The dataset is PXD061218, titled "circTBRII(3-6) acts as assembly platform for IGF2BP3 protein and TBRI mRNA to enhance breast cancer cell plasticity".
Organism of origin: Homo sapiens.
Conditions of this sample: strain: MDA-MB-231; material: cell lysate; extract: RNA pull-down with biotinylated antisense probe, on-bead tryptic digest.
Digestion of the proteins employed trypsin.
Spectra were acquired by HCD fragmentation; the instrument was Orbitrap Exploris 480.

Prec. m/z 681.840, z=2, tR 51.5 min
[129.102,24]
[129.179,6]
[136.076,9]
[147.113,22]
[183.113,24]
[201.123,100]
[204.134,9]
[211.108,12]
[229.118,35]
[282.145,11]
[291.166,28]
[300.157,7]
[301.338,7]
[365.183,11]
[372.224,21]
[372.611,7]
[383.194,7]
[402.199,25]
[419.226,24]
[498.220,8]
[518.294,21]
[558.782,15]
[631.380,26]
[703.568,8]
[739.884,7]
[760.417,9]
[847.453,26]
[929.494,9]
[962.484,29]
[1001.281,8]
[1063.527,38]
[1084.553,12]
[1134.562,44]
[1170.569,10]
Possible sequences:
1) EVATN(+0.98)SELVQSGK (confident)
Modified residues: deamidation on N5
Elemental formula: C56H95N15O24
Calculated monoisotopic mass: 1361.6674 Da
Explained intensity: 79%
Cleavages seen: 11 of 12
Measured neutral mass: 1361.665 Da
Order not shown by the fragments: E1-V2
Fragment matches:
mz,ion
129.102,y1-H2O
147.113,y1
201.123,a2
204.134,y2
211.108,b2-H2O
229.118,b2
282.145,b3-H2O
291.166,y3
300.157,b3
383.194,b4-H2O
402.199,y4-NH3
419.226,y4
498.220,b5-H2O
518.294,y5
558.782,y11-H2O²⁺
631.380,y6
760.417,y7
847.453,y8
962.484,y9
1063.527,y10
1134.562,y11